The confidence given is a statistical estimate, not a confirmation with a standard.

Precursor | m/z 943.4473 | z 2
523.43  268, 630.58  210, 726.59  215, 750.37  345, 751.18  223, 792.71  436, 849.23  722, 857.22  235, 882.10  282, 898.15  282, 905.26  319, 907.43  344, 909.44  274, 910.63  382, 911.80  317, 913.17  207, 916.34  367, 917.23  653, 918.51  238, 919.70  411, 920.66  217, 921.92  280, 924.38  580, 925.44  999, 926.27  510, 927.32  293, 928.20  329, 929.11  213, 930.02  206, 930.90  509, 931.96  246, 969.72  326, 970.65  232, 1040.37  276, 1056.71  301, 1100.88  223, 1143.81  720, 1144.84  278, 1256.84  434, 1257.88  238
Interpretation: SSNLEVLSSSNSSAGSFGR
Assignment confidence: 90%
Modified residues: none
Elemental formula: C76H124N24O32
Precursor mass error: -0.7 ppm
Intensity explained: 24%
Precursor neutral mass: 1884.880 Da
Identified fragments: 523.43 is y5, 630.58 is b6, 726.59 is b7-NH3, 969.72 is y10, 970.65 is y10 iso1, 1056.71 is y11, 1100.88 is b11-H2O, 1143.81 is y12, 1144.84 is y12 iso1, 1256.84 is y13, 1257.88 is y13 iso1

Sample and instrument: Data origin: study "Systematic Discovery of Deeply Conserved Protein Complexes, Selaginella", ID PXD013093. The sample was sourced from Selaginella moellendorffii. Conditions of this sample: run type: fraction series; material: green tissue; extract: native protein extract, size exclusion chromatography; fraction: SEC fraction 04. Proteins were proteolysed with trypsin. Acquisition was done on Orbitrap Fusion Lumos. MS2 resolution: low (0.5 m/z tolerance).